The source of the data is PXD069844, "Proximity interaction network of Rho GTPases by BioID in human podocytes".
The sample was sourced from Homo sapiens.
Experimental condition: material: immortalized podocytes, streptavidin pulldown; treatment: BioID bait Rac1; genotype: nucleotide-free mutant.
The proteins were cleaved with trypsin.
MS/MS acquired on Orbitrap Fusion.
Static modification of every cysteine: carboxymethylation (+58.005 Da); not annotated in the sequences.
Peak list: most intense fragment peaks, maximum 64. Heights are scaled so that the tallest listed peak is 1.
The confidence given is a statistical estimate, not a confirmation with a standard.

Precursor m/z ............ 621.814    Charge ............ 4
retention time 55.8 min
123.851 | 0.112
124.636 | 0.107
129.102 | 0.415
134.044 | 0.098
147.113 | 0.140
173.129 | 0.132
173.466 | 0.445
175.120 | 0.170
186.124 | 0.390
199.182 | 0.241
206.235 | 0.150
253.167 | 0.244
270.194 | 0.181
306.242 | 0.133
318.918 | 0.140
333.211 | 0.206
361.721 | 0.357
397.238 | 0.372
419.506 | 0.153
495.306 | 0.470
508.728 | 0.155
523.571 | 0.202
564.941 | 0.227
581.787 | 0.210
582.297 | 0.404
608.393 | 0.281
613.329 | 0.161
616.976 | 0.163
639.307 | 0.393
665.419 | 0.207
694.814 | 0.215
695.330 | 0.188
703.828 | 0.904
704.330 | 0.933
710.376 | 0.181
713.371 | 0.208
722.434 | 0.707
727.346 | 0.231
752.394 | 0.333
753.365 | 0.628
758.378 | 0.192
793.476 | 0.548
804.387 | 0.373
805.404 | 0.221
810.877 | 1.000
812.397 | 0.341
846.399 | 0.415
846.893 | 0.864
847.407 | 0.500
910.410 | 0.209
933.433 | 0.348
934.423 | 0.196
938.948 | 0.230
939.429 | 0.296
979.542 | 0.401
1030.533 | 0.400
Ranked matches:
#1 LRPGALGGAADVEDTKEGEDEAKR (0.99)
Modified residues: none | Chemical formula: C102H170N32O40 | Share of listed intensity explained: 55% | Backbone bonds with an ion: 15 of 23 | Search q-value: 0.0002 | Protein: 1-phosphatidylinositol 4,5-bisphosphate phosphodiesterase beta-3 (PLCB3, Q01970) | Neutral mass: 2483.227 Da | Residues whose order the peaks leave open: L1-R2, P3-A5, T15-K16, G18-E21, A22-K23
Ions assigned: 175.120 [y1+ +R], 804.387 [y7+], 933.433 [y8+ +E], 581.787 [y10++ +TK], 639.307 [y11++ +D], 703.828 [y12++ +E], 753.365 [y13++ +V], 810.877 [y14++ +D], 846.399 [y15++ +A], 910.410 [y17++ +GA], 938.948 [y18++ +G], 270.194 [b2+ +LR], 495.306 [b5+ +PGA], 608.393 [b6+ +L], 665.419 [b7+ +G], 333.211 [b7++], 722.434 [b8+ +G], 361.721 [b8++], 793.476 [b9+ +A], 397.238 [b9++], 979.542 [b11+ +AD], 704.330 [b21+++], 694.814 [y12-H2O++], 253.167 [b2-NH3+]